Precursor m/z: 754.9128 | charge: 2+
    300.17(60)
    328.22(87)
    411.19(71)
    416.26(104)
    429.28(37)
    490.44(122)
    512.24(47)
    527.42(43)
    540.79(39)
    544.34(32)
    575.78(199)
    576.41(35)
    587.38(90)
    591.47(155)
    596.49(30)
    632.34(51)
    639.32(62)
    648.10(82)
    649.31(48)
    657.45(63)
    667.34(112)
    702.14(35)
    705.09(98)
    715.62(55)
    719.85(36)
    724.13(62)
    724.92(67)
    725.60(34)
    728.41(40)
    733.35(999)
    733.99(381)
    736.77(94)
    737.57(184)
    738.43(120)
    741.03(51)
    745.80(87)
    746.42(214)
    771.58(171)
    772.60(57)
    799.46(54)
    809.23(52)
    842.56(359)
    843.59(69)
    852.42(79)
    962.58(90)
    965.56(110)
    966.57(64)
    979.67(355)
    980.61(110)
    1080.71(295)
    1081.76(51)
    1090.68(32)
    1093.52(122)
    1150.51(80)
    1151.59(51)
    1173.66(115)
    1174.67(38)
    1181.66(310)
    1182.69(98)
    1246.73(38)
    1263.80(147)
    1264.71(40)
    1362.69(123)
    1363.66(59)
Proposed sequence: [Carbamyl]-GNITTHANIQGLVK
Certainty: strong
Chemical formula: C64H109N21O21; Calculated mass: 1507.8107 Da; Explained intensity: 58%; Protein match: Surfactin synthase subunit 3 (srfAC, Q08787); Residues: 624-637; Residues the ladder does not order: none
Peak assignments:
a3: 300.17
b3: 328.22
b4-H2O: 411.19
y4: 416.26
b4: 429.28
y9²⁺: 490.44
b5-H2O: 512.24
y5-NH3: 527.42
y10²⁺: 540.79
y5: 544.34
y11²⁺: 591.47
y12²⁺: 648.10
y6: 657.45
b6: 667.34
y13²⁺: 705.09
b7: 738.43
p-H2O²⁺: 745.80
y7: 771.58
y7 13C: 772.60
y8: 842.56
y8 13C: 843.59
b8: 852.42
y9-NH3: 962.58
b9: 965.56
b9 13C: 966.57
y9: 979.67
y9 13C: 980.61
y10: 1080.71
y10 13C: 1081.76
b10: 1093.52
b11: 1150.51
b11 13C: 1151.59
y11: 1181.66
y11 13C: 1182.69
b12-NH3: 1246.73
b12: 1263.80
b12 13C: 1264.71
b13: 1362.69
b13 13C: 1363.66

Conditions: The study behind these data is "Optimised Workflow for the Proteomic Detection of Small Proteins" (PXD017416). Sample origin: Bacillus subtilis subsp. subtilis str. 168. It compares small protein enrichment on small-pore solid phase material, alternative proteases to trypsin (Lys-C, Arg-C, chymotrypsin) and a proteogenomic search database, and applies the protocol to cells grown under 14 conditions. Recorded for this sample: strain: 168 trp+; material: cells; extract: Lys-C digest; method: LTQ Orbitrap Elite, CID. Protein digestion was performed with trypsin. MS/MS fragmentation: CID. The fragment scans are low resolution (about ±0.5 m/z).